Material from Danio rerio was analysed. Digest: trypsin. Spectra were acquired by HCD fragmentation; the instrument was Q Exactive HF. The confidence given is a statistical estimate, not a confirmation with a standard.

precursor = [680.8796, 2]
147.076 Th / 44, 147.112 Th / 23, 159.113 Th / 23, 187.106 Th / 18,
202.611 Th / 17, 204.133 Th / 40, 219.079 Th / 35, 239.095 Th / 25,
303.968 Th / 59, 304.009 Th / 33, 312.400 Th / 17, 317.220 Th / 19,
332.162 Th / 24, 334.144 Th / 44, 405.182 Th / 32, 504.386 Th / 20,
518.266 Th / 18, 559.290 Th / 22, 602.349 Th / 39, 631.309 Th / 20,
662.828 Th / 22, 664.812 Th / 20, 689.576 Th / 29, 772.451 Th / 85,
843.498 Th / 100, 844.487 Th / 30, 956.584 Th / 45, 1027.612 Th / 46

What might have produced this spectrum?
SVM[+15.9949]ALAGIGEVLGK
Posterior probability: 99%

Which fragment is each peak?
| m/z | ion |
|---|---|
| 147.112 | y1 |
| 204.133 | y2 |
| 317.220 | y3 |
| 602.349 | y6 |
| 772.451 | y8 |
| 843.498 | y9 |
| 956.584 | y10 |
| 1027.612 | y11 |
| 187.106 | b2 |
| 334.144 | b3 |
| 405.182 | b4 |
| 518.266 | b5 |
| 159.113 | a2 |
| 219.079 | M[+15.9949]A internal |
| 332.162 | M[+15.9949]AL internal |